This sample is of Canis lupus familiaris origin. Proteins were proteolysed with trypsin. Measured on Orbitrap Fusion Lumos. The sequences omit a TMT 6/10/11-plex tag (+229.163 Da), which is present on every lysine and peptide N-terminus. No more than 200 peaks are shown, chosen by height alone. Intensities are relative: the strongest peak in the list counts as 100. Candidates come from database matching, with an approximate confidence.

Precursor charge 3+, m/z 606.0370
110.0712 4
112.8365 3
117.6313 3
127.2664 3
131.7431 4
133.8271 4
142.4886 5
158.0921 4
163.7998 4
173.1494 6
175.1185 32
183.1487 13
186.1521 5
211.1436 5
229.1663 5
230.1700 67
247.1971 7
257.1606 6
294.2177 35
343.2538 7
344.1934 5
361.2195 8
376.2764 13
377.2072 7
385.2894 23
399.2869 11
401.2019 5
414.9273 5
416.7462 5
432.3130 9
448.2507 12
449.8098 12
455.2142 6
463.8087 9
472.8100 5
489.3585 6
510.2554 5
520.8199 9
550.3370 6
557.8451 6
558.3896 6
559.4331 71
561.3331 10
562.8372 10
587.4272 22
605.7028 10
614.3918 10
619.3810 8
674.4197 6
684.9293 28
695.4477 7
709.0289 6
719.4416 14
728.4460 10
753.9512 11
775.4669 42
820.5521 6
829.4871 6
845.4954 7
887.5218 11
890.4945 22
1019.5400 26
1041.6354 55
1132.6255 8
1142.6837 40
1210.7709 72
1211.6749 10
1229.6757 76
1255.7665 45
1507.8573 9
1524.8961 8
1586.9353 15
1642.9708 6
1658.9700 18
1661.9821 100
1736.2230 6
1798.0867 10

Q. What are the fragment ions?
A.
- 175.1185: y1 +R
- 361.2195: y3 +SV
- 448.2507: y4 +S
- 561.3331: y5 +L
- 674.4197: y6 +L
- 775.4669: y7 +T
- 890.4945: y8 +D
- 1019.5400: y9 +E
- 1132.6255: y10 +I
- 1229.6757: y11 +P
- 587.4272: b1 +K
- 294.2177: b1++
- 399.2869: b3++ +PI
- 463.8087: b4++ +E
- 1041.6354: b5 +D
- 1142.6837: b6 +T
- 1255.7665: b7 +L
- 684.9293: b8++ +L
- 728.4460: b9++ +S
- 158.0921: y1-NH3
- 257.1606: y2-NH3
- 344.1934: y3-NH3
- 562.8372: b6-H2O++
- 619.3810: b7-H2O++
- 719.4416: b9-H2O++
- 1524.8961: b10-H2O
- 559.4331: a1
- 183.1487: internal PI-CO
- 211.1436: internal PI
- 455.2142: internal PIED
- 230.1700: cleaved tag

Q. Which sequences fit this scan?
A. KPIEDTLLSSVR (99%)

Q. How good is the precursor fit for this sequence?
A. Computed m/z 606.0363, giving +1.1 ppm error.

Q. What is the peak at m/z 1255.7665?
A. m/z 1255.7665 is assigned as b7, that is, the first 7 residues (KPIEDTL), charge 1+.

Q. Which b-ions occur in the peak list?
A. b1, b3, b4, b5, b6, b7, b8 and b9.